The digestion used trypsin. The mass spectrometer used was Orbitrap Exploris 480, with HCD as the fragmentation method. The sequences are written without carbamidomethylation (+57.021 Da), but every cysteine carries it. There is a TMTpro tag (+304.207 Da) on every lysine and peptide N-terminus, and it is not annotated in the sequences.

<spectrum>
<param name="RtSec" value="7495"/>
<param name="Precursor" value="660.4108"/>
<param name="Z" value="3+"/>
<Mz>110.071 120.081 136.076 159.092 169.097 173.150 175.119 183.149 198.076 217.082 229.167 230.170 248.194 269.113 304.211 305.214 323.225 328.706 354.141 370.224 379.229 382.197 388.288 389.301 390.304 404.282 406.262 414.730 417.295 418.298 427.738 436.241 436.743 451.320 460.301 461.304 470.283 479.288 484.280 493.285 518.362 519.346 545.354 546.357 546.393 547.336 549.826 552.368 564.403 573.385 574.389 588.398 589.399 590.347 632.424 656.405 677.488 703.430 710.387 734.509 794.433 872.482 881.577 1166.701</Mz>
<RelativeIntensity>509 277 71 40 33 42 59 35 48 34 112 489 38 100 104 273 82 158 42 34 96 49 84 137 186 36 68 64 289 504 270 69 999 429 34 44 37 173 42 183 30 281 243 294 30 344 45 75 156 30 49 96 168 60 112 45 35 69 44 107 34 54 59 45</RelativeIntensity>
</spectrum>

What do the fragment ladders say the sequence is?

The 3+ precursor at m/z 660.4108 corresponds to a neutral mass of 1978.211 Da.

With water plus a proton (19.018) as the starting point, the y ladder from the C-terminus reads:
y1 451.320: +432.302 = K(+304.21)
y2 564.403: +113.083 = L/I
y3 677.488: +113.085 = L/I
y4 734.509: +57.021 = G
y5 881.577: +147.068 = F
What remains between the final y ion and the whole peptide (MH+)? 1097.64 = residues left unassigned

b ions: N-terminus first, starting mass one proton (1.007):
b1 406.262: +405.255 = T with the terminal +304.21
b2 519.346: +113.084 = L/I
b3 656.405: +137.059 = H
b5 872.482: +216.077 = possibly D + T, or E + S

Joining the ladders at b 872.482 and y 881.577: 226.17 = tentatively L/I + L/I

Reading, N- to C-terminus: TLH{216.077}{226.17}FGLLK (unresolved stretches are given as masses). Mass does not tell L from I, so L stands for either.

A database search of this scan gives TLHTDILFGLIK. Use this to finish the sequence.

216.077: TD, 216.075 by calculation
226.17: IL, 226.168 by calculation
Calculated mass 1978.211 Da; observed 1978.211 Da.

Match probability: 99%
What each peak is:
- b(5)^2, 436.743
- imm H, 110.071
- y(1), 451.320
- b(2), 519.346
- imm F, 120.081
- intact tag, 305.214
- b(5)-18^2, 427.738
- b(6)^2, 493.285
- b(3)^2, 328.706
- y(2), 564.403
- y(4), 734.509
- b(4)^2, 379.229
- b(1), 406.262
- y(5), 881.577
- b(5), 872.482
- b(7)^2, 549.826
- b(3), 656.405
- b(6)-18^2, 484.280
- HTD internal, 354.141
- y(3), 677.488
- b(4)-18^2, 370.224
- TD internal, 217.082
- y(2)-18, 546.393